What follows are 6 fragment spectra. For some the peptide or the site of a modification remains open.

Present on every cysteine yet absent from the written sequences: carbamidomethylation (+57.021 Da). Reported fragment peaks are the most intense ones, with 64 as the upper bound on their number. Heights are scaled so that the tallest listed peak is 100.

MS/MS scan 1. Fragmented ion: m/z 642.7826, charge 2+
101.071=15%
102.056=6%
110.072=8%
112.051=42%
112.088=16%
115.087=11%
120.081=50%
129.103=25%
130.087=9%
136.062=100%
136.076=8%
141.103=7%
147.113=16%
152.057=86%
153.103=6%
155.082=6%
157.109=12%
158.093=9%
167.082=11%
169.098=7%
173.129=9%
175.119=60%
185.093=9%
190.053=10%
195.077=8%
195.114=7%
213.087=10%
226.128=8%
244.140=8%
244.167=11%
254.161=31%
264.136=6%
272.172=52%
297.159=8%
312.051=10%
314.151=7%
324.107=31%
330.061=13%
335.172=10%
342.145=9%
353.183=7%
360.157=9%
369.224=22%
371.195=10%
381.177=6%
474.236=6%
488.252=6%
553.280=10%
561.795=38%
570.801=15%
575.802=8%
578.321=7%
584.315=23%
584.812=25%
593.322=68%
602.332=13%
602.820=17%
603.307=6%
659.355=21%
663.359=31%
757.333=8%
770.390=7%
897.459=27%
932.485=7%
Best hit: RS(ph)PPM(ox)YNPAR (possible); RSPPM(ox)Y(ph)NPAR (unlikely)
Neutral mass: 1283.551 Da
Peak labels for the first candidate:
101.071=15% unknown
102.056=6% unknown
110.072=8% unknown
112.051=42% unknown
112.088=16% imm(R-NH3)
115.087=11% unknown
120.081=50% unknown
129.103=25% unknown
130.087=9% unknown
136.062=100% unknown
136.076=8% imm(Y)
141.103=7% unknown
147.113=16% unknown
152.057=86% unknown
153.103=6% unknown
155.082=6% unknown
157.109=12% y(1)-H2O
158.093=9% y(1)-NH3
167.082=11% unknown
169.098=7% unknown
173.129=9% unknown
175.119=60% y(1)
185.093=9% unknown
190.053=10% unknown
195.077=8% unknown
195.114=7% unknown
213.087=10% unknown
226.128=8% b(2)-H3PO4
244.140=8% unknown
244.167=11% unknown
254.161=31% unknown
264.136=6% unknown
272.172=52% unknown
297.159=8% unknown
312.051=10% unknown
314.151=7% unknown
324.107=31% b(2)
330.061=13% unknown
335.172=10% unknown
342.145=9% unknown
353.183=7% unknown
360.157=9% unknown
369.224=22% unknown
371.195=10% unknown
381.177=6% unknown
474.236=6% unknown
488.252=6% unknown
553.280=10% unknown
561.795=38% unknown
570.801=15% unknown
575.802=8% unknown
578.321=7% unknown
584.315=23% unknown
584.812=25% unknown
593.322=68% unknown
602.332=13% unknown
602.820=17% unknown
603.307=6% unknown
659.355=21% unknown
663.359=31% unknown
757.333=8% unknown
770.390=7% unknown
897.459=27% y(8)-CH4SO
932.485=7% unknown

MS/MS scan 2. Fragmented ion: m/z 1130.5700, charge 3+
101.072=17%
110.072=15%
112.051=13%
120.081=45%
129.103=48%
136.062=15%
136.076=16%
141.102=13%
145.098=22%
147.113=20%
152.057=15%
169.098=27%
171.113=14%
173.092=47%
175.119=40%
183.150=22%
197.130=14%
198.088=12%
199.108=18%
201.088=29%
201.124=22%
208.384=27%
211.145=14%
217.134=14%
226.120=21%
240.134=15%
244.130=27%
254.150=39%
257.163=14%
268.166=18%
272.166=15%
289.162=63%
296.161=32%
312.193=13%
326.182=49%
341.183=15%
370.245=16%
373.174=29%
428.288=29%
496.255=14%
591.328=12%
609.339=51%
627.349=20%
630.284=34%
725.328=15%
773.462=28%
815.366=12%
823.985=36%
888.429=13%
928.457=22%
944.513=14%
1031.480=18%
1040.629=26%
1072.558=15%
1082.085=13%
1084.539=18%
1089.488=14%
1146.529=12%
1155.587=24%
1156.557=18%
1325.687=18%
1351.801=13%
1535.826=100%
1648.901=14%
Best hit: ASLLS(ph)PGPTADGHDASSVPPTPITPVAPFTPAIK (unlikely); ASLLSPGPTADGHDASS(ph)VPPTPITPVAPFTPAIK (unlikely); ASLLSPGPTADGHDAS(ph)SVPPTPITPVAPFTPAIK (unlikely); ASLLSPGPT(ph)ADGHDASSVPPTPITPVAPFTPAIK (unlikely)
Neutral mass: 3388.688 Da
Peak labels for the first candidate:
101.072=17% unknown
110.072=15% imm(H)
112.051=13% unknown
120.081=45% imm(F)
129.103=48% y(1)-H2O
136.062=15% unknown
136.076=16% unknown
141.102=13% unknown
145.098=22% unknown
147.113=20% y(1)
152.057=15% unknown
169.098=27% unknown
171.113=14% unknown
173.092=47% unknown
175.119=40% unknown
183.150=22% unknown
197.130=14% unknown
198.088=12% unknown
199.108=18% unknown
201.088=29% unknown
201.124=22% unknown
208.384=27% unknown
211.145=14% unknown
217.134=14% unknown
226.120=21% unknown
240.134=15% unknown
244.130=27% unknown
254.150=39% b(3)-H2O
257.163=14% unknown
268.166=18% unknown
272.166=15% unknown
289.162=63% unknown
296.161=32% unknown
312.193=13% unknown
326.182=49% unknown
341.183=15% unknown
370.245=16% unknown
373.174=29% unknown
428.288=29% y(4)
496.255=14% unknown
591.328=12% unknown
609.339=51% unknown
627.349=20% unknown
630.284=34% unknown
725.328=15% unknown
773.462=28% y(7)
815.366=12% unknown
823.985=36% y(16)++
888.429=13% unknown
928.457=22% unknown
944.513=14% unknown
1031.480=18% unknown
1040.629=26% y(10)
1072.558=15% unknown
1082.085=13% unknown
1084.539=18% unknown
1089.488=14% unknown
1146.529=12% unknown
1155.587=24% unknown
1156.557=18% unknown
1325.687=18% unknown
1351.801=13% y(13)
1535.826=100% unknown
1648.901=14% unknown

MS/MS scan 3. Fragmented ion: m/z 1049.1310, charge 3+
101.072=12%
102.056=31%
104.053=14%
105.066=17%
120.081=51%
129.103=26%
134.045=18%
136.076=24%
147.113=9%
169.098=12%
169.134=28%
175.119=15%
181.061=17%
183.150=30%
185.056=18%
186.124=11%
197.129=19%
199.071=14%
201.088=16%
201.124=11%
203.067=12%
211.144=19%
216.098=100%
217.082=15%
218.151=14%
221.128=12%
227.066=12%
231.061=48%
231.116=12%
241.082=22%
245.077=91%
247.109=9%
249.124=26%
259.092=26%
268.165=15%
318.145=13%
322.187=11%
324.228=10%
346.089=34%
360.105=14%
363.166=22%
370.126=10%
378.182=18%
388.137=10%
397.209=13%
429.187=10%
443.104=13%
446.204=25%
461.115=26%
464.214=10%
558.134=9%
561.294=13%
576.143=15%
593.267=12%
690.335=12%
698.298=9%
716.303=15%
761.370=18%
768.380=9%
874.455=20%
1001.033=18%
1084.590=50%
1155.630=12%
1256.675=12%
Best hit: GKSMDGS(ph)APVAEEEEEYTAPILAEDEVAK (possible); GKS(ph)MDGSAPVAEEEEEYTAPILAEDEVAK (unlikely)
Neutral mass: 3144.371 Da
Peak labels for the first candidate:
101.072=12% unknown
102.056=31% imm(E)
104.053=14% imm(M)
105.066=17% unknown
120.081=51% unknown
129.103=26% y(1)-H2O
134.045=18% unknown
136.076=24% imm(Y)
147.113=9% y(1)
169.098=12% b(2)-NH3
169.134=28% unknown
175.119=15% unknown
181.061=17% unknown
183.150=30% unknown
185.056=18% unknown
186.124=11% b(2)
197.129=19% unknown
199.071=14% unknown
201.088=16% unknown
201.124=11% y(2)-NH3
203.067=12% unknown
211.144=19% unknown
216.098=100% unknown
217.082=15% unknown
218.151=14% y(2)
221.128=12% unknown
227.066=12% unknown
231.061=48% unknown
231.116=12% unknown
241.082=22% unknown
245.077=91% unknown
247.109=9% unknown
249.124=26% unknown
259.092=26% unknown
268.165=15% unknown
318.145=13% unknown
322.187=11% unknown
324.228=10% unknown
346.089=34% unknown
360.105=14% unknown
363.166=22% unknown
370.126=10% unknown
378.182=18% unknown
388.137=10% unknown
397.209=13% unknown
429.187=10% unknown
443.104=13% unknown
446.204=25% unknown
461.115=26% unknown
464.214=10% unknown
558.134=9% unknown
561.294=13% y(5)
576.143=15% unknown
593.267=12% unknown
690.335=12% y(6)
698.298=9% unknown
716.303=15% b(8)-H3PO4
761.370=18% y(7)
768.380=9% unknown
874.455=20% y(8)
1001.033=18% unknown
1084.590=50% y(10)
1155.630=12% y(11)
1256.675=12% y(12)

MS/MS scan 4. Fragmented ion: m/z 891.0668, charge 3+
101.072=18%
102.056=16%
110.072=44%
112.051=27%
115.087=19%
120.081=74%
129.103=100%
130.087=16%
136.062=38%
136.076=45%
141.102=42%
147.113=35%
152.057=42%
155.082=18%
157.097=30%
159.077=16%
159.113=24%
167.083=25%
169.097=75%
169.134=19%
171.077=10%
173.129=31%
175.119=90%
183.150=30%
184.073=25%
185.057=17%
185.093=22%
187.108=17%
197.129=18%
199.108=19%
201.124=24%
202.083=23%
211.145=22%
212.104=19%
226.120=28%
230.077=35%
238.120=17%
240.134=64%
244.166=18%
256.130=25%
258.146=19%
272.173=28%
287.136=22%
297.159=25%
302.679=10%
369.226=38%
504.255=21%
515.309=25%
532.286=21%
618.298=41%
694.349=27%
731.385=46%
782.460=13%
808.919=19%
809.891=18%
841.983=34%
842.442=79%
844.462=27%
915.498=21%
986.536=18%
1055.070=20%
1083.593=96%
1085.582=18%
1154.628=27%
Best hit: ADS(ph)EDMDITTTSGIAPAALLNGNASR (unlikely); ADSEDMDITTTS(ph)GIAPAALLNGNASR (unlikely); ADSEDMDIT(ph)TTSGIAPAALLNGNASR (unlikely); ADSEDMDITTT(ph)SGIAPAALLNGNASR (unlikely)
Neutral mass: 2670.179 Da
Peak labels for the first candidate:
101.072=18% unknown
102.056=16% imm(E)
110.072=44% unknown
112.051=27% unknown
115.087=19% unknown
120.081=74% unknown
129.103=100% unknown
130.087=16% unknown
136.062=38% unknown
136.076=45% unknown
141.102=42% unknown
147.113=35% unknown
152.057=42% unknown
155.082=18% unknown
157.097=30% unknown
159.077=16% a(2)
159.113=24% unknown
167.083=25% unknown
169.097=75% unknown
169.134=19% unknown
171.077=10% unknown
173.129=31% unknown
175.119=90% y(1)
183.150=30% unknown
184.073=25% unknown
185.057=17% unknown
185.093=22% unknown
187.108=17% unknown
197.129=18% unknown
199.108=19% unknown
201.124=24% unknown
202.083=23% unknown
211.145=22% unknown
212.104=19% unknown
226.120=28% unknown
230.077=35% unknown
238.120=17% unknown
240.134=64% internal APA
244.166=18% unknown
256.130=25% unknown
258.146=19% internal SGI
272.173=28% unknown
287.136=22% unknown
297.159=25% unknown
302.679=10% unknown
369.226=38% unknown
504.255=21% y(5)
515.309=25% unknown
532.286=21% unknown
618.298=41% y(6)
694.349=27% unknown
731.385=46% y(7)
782.460=13% unknown
808.919=19% unknown
809.891=18% unknown
841.983=34% unknown
842.442=79% unknown
844.462=27% y(8)
915.498=21% y(9)
986.536=18% y(10)
1055.070=20% unknown
1083.593=96% y(11)
1085.582=18% unknown
1154.628=27% y(12)

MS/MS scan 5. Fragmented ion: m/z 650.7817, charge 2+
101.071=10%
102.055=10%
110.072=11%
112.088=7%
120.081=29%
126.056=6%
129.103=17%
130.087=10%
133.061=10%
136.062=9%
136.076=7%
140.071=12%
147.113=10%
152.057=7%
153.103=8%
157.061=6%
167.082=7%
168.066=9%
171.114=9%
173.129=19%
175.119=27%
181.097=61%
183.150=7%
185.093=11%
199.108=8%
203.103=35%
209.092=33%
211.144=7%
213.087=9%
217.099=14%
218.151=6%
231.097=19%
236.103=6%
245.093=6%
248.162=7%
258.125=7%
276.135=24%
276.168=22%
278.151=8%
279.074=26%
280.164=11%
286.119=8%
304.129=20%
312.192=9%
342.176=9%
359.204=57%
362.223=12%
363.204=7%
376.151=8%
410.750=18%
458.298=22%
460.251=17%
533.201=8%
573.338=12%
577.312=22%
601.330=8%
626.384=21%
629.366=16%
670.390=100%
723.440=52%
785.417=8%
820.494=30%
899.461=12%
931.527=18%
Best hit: SS(ph)FNDPLTPSR (possible); S(ph)SFNDPLTPSR (unlikely)
Neutral mass: 1299.549 Da
Peak labels for the first candidate:
101.071=10% unknown
102.055=10% unknown
110.072=11% unknown
112.088=7% imm(R-NH3)
120.081=29% imm(F)
126.056=6% unknown
129.103=17% unknown
130.087=10% unknown
133.061=10% unknown
136.062=9% unknown
136.076=7% unknown
140.071=12% unknown
147.113=10% unknown
152.057=7% unknown
153.103=8% unknown
157.061=6% b(2)-H3PO4
167.082=7% unknown
168.066=9% unknown
171.114=9% unknown
173.129=19% unknown
175.119=27% y(1)
181.097=61% unknown
183.150=7% unknown
185.093=11% unknown
199.108=8% unknown
203.103=35% unknown
209.092=33% unknown
211.144=7% unknown
213.087=9% unknown
217.099=14% unknown
218.151=6% unknown
231.097=19% unknown
236.103=6% unknown
245.093=6% unknown
248.162=7% unknown
258.125=7% unknown
276.135=24% unknown
276.168=22% unknown
278.151=8% unknown
279.074=26% unknown
280.164=11% unknown
286.119=8% unknown
304.129=20% b(3)-H3PO4
312.192=9% internal PLT
342.176=9% y(3)-NH3
359.204=57% y(3)
362.223=12% unknown
363.204=7% unknown
376.151=8% unknown
410.750=18% unknown
458.298=22% unknown
460.251=17% y(4)
533.201=8% b(5)-H3PO4
573.338=12% y(5)
577.312=22% unknown
601.330=8% unknown
626.384=21% unknown
629.366=16% unknown
670.390=100% y(6)
723.440=52% unknown
785.417=8% y(7)
820.494=30% unknown
899.461=12% y(8)
931.527=18% unknown

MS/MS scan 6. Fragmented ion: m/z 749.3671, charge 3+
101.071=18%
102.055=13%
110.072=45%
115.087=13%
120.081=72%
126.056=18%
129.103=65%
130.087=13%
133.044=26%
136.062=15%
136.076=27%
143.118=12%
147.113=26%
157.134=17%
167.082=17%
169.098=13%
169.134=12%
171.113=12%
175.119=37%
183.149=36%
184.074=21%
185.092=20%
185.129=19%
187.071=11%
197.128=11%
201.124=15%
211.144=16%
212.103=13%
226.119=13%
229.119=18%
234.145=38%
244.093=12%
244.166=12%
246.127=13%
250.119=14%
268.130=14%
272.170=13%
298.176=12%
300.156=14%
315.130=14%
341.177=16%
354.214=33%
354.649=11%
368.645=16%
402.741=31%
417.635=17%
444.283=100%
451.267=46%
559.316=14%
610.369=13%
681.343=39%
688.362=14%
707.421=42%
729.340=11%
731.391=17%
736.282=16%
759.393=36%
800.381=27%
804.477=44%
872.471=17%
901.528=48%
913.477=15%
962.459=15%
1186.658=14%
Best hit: S(ph)SHMSSHILPSTPPPPQLPR (possible); SS(ph)HMSSHILPSTPPPPQLPR (unlikely); SSHMS(ph)SHILPSTPPPPQLPR (unlikely)
Neutral mass: 2245.079 Da
Peak labels for the first candidate:
101.071=18% imm(Q)
102.055=13% unknown
110.072=45% imm(H)
115.087=13% unknown
120.081=72% unknown
126.056=18% unknown
129.103=65% unknown
130.087=13% unknown
133.044=26% unknown
136.062=15% unknown
136.076=27% unknown
143.118=12% unknown
147.113=26% unknown
157.134=17% unknown
167.082=17% unknown
169.098=13% unknown
169.134=12% unknown
171.113=12% unknown
175.119=37% y(1)
183.149=36% unknown
184.074=21% unknown
185.092=20% unknown
185.129=19% unknown
187.071=11% unknown
197.128=11% unknown
201.124=15% unknown
211.144=16% unknown
212.103=13% unknown
226.119=13% unknown
229.119=18% unknown
234.145=38% unknown
244.093=12% unknown
244.166=12% unknown
246.127=13% unknown
250.119=14% unknown
268.130=14% unknown
272.170=13% y(2)
298.176=12% internal LPS
300.156=14% unknown
315.130=14% unknown
341.177=16% unknown
354.214=33% y(6)++
354.649=11% unknown
368.645=16% b(7)-H3PO4++
402.741=31% y(7)++
417.635=17% b(7)++
444.283=100% unknown
451.267=46% y(8)++
559.316=14% unknown
610.369=13% y(5)
681.343=39% unknown
688.362=14% unknown
707.421=42% y(6)
729.340=11% unknown
731.391=17% unknown
736.282=16% b(7)-H3PO4
759.393=36% unknown
800.381=27% unknown
804.477=44% y(7)
872.471=17% unknown
901.528=48% y(8)
913.477=15% unknown
962.459=15% b(9)-H3PO4
1186.658=14% y(11)

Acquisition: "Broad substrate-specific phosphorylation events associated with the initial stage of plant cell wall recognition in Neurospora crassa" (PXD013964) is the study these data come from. The analysed material came from Neurospora crassa. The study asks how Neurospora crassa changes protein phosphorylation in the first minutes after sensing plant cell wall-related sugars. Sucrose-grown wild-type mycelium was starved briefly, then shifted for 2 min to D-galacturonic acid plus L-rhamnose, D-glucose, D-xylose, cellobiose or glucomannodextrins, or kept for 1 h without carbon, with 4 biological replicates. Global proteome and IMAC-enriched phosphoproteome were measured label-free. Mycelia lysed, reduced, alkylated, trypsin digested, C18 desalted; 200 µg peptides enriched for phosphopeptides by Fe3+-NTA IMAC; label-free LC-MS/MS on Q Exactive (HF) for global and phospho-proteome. Experimental condition: strain: FGSC 2489; genotype: wild type; medium: Vogel's salts, pre-grown on 2% sucrose; treatment: cellobiose; dose: 0.5%; time: 2 minute; extract: IMAC phosphopeptide enrichment. The digestion used trypsin.